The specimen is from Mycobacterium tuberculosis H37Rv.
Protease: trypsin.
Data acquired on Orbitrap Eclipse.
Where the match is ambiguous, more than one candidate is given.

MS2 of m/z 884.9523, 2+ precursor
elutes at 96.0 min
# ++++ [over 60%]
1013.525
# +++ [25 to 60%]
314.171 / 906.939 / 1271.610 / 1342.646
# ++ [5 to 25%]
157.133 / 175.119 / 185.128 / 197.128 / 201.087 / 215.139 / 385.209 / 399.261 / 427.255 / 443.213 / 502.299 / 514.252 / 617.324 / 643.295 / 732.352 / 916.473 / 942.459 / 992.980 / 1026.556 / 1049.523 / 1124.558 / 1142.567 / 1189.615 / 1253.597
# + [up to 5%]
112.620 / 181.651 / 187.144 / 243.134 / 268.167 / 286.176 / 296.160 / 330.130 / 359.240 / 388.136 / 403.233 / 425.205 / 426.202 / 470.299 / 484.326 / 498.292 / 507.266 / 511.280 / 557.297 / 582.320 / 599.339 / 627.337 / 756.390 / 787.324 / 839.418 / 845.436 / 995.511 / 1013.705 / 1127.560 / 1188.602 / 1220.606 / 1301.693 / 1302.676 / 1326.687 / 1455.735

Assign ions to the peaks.
175.119: y1 +R | 403.233: y3 +LD | 502.299: y4 +V | 617.324: y5 +D | 732.352: y6 +D | 845.436: y7 +L | 916.473: y8 +A | 1013.525: y9 +P | 507.266: y9²⁺ | 1142.567: y10 +E | 1271.610: y11 +E | 1342.646: y12 +A | 1455.735: y13 +I | 185.128: b2 +LA | 314.171: b3 +E | 427.255: b4 +I | 498.292: b5 +A | 627.337: b6 +E | 995.511: y9-H2O | 1124.558: y10-H2O | 1253.597: y11-H2O | 296.160: b3-H2O | 157.133: a2 | 286.176: a3 | 399.261: a4 | 470.299: a5 | 599.339: a6 | 201.087: int(AE) | 215.139: int(EI-CO) | 243.134: int(EI) | 330.130: int(AEE) | 385.209: int(AEIA) | 443.213: int(EIAE)

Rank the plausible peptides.
LAEIAEEPALDDVLDR, probability 0.99

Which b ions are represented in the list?
b2, b3, b4, b5 and b6.

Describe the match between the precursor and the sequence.
The theoretical m/z is 884.9518, which gives an error of +0.6 ppm.

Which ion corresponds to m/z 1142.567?
The peak at m/z 1142.567 belongs to y10, i.e. the last 10 residues (EPALDDVLDR), charge 1+.

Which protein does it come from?
Putative antitoxin VapB12 (vapB12, P9WJ53), residues 37 to 52.